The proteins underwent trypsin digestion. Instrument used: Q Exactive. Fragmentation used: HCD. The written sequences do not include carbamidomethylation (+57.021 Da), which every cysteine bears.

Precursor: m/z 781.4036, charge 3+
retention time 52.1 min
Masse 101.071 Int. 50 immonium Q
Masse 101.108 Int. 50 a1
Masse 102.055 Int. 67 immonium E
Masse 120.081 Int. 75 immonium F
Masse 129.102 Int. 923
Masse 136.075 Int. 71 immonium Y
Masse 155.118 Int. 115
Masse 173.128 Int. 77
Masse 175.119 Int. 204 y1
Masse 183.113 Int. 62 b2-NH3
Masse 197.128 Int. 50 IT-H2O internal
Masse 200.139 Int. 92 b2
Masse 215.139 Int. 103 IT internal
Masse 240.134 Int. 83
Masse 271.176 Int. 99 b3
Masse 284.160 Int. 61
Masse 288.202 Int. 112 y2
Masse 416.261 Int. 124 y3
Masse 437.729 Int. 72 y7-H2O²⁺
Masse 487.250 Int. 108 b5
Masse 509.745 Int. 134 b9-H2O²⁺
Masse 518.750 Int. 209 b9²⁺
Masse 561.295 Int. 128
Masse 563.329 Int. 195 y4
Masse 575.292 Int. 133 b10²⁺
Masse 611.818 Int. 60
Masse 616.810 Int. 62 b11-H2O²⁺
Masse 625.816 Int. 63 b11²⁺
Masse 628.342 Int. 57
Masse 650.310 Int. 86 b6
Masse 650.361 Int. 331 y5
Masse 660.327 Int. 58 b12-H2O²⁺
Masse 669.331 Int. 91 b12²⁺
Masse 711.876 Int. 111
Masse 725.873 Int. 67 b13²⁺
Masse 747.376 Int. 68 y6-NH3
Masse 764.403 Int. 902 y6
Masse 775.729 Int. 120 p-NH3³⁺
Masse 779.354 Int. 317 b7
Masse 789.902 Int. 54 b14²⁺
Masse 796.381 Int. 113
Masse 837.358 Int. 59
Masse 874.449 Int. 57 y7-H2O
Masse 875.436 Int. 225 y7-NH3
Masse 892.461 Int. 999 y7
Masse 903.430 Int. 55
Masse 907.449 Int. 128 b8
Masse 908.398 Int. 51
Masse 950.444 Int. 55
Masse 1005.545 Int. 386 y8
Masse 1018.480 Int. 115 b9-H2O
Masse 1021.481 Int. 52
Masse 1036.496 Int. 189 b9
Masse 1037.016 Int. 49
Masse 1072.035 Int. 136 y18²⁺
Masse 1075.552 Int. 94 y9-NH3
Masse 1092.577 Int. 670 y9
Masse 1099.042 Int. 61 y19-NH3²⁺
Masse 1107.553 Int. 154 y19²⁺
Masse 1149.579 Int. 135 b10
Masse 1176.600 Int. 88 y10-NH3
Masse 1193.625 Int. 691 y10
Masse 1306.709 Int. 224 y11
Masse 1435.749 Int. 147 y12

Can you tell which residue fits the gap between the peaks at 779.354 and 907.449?
Subtraction gives 128.095, which matches the residue mass of lysine (K) (128.095).

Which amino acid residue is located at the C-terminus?
Arginine, written R.

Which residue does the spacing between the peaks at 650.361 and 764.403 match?
The gap equals 114.042 and corresponds to asparagine (N), which has a residue mass of 114.043.

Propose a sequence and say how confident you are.
KAASEYEKEITSLQNSFQLR
Match confidence: 0.99

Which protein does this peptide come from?
Sarcolemmal membrane-associated protein (SLMAP, Q14BN4), residues 621 to 640.

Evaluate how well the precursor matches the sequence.
m/z (calc) = 781.4044; error = -1.0 ppm.

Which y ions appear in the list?
y1, y2, y3, y4, y5, y6, y7, y8, y9, y10, y11, y12, y18 and y19.

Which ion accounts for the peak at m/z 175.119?
m/z 175.119 is y1: the last residue (R), charge 1+.